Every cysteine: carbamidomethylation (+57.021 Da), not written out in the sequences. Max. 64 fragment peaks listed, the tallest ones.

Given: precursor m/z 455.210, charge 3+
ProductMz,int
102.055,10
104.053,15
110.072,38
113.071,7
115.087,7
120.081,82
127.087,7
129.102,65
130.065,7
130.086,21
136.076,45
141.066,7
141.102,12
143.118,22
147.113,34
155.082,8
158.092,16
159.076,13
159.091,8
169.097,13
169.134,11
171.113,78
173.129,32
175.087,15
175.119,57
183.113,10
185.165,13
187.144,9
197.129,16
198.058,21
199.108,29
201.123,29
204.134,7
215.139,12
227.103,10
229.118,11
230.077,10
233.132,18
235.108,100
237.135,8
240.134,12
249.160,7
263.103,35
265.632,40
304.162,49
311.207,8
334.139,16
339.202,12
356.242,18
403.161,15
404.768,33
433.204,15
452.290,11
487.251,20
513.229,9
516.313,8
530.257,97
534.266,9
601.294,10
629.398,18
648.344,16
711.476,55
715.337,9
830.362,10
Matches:
1. DFASIDNAPEER - very strong, 99%
PTMs: none
Monoisotopic mass: 1362.6052 Da
Share of listed intensity explained: 39%
Backbone bonds with an ion: 9 of 11
Source protein: Elongation factor Tu (tuf, B6ENS0)
Taxon: Aliivibrio salmonicida
Precursor neutral mass: 1362.608 Da
Explained peaks: 102.055 imm E; 120.081 imm F; 158.092 y1-NH3; 175.119 y1; 235.108 a2; 263.103 b2; 265.632 y4++; 304.162 y2; 334.139 b3; 403.161 b4-H2O; 433.204 y3; 513.229 y4-NH3; 530.257 y4; 601.294 y5; 715.337 y6; 830.362 y7

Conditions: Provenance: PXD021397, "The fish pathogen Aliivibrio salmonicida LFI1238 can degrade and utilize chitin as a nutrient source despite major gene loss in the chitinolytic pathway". The sample was sourced from Aliivibrio salmonicida LFI1238. Recorded for this sample: strain: LFI1238; medium: minimal medium with 1% beta-chitin as sole carbon source; time: mid-exponential phase. Peptides were generated by digestion with trypsin. Spectra were recorded on Q Exactive using HCD fragmentation.